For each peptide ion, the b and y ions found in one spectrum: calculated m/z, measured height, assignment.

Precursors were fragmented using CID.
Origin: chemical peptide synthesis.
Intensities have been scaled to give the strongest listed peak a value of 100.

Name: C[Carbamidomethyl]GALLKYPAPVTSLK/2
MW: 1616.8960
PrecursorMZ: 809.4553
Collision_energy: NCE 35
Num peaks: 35
260.197 1 y2
289.096 26 b3
347.229 3 y3
358.221 1 y7²⁺
402.181 16 b4
448.277 11 y4
452.241 2 b8²⁺
488.279 4 y9²⁺
515.265 23 b5
536.286 2 b10²⁺
547.345 1 y5
552.327 2 y10²⁺
585.821 3 b11²⁺
636.344 4 b12²⁺
643.360 13 b6
644.398 29 y6
665.411 4 y12²⁺
700.929 6 y13²⁺
715.435 5 y7
729.440 3 y14²⁺
736.403 3 b14²⁺
812.488 20 y8
903.476 5 b8
974.513 14 b9
975.551 100 y9
1071.566 1 b10
1103.646 58 y10
1170.634 6 b11
1216.730 21 y11
1271.682 4 b12
1329.814 4 y12
1358.714 4 b13
1400.851 1 y13
1457.873 1 y14
1471.798 5 b14

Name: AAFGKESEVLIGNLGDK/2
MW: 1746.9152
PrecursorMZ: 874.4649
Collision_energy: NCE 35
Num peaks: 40
262.140 1 y2
290.150 1 b3
319.161 11 y3
347.171 4 b4
415.243 1 y8²⁺
432.245 8 y4
460.230 1 b9²⁺
475.266 8 b5
529.298 3 y10²⁺
546.288 9 y5
573.314 2 b11²⁺
601.824 1 b12²⁺
603.310 100 y6
604.309 41 b6
637.335 1 y12²⁺
658.846 1 b13²⁺
691.341 7 b7
701.383 10 y13²⁺
715.388 4 b14²⁺
716.394 50 y7
729.894 12 y14²⁺
801.412 2 b16²⁺
803.428 43 y15²⁺
820.384 18 b8
829.478 56 y8
838.946 6 y16²⁺
919.452 24 b9
928.546 32 y9
1032.536 39 b10
1057.589 16 y10
1144.621 51 y11
1145.620 89 b11
1202.642 8 b12
1273.663 56 y12
1316.684 6 b13
1401.758 6 y13
1429.769 10 b14
1458.780 7 y14
1486.790 2 b15
1601.817 10 b16

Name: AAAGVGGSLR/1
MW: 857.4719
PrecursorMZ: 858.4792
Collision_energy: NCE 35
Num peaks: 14
271.140 37 b4
288.203 16 y2
370.208 45 b5
375.235 14 y3
427.230 28 b6
432.257 51 y4
484.251 14 b7
489.278 59 y5
571.283 76 b8
588.346 75 y6
645.368 85 y7
684.367 48 b9
716.405 100 y8
787.442 30 y9

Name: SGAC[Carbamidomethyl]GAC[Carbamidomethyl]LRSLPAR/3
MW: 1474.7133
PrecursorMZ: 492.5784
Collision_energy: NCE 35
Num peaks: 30
145.061 2 b2
172.108 1 y3²⁺
175.119 2 y1
216.098 10 b3
246.156 1 y2
272.166 1 y5²⁺
343.209 7 y3
350.217 3 y6²⁺
376.129 11 b4
406.759 4 y7²⁺
433.150 4 b5
456.293 5 y4
467.205 5 b9²⁺
486.774 31 y8²⁺
504.187 2 b6
510.721 1 b10²⁺
522.293 13 y9²⁺
543.325 5 y5
550.803 95 y10²⁺
567.263 4 b11²⁺
615.790 2 b12²⁺
630.819 100 y11²⁺
651.308 2 b13²⁺
664.218 3 b7
666.337 23 y12²⁺
694.848 7 y13²⁺
699.426 1 y6
777.302 1 b8
1020.435 1 b10
1230.572 1 b12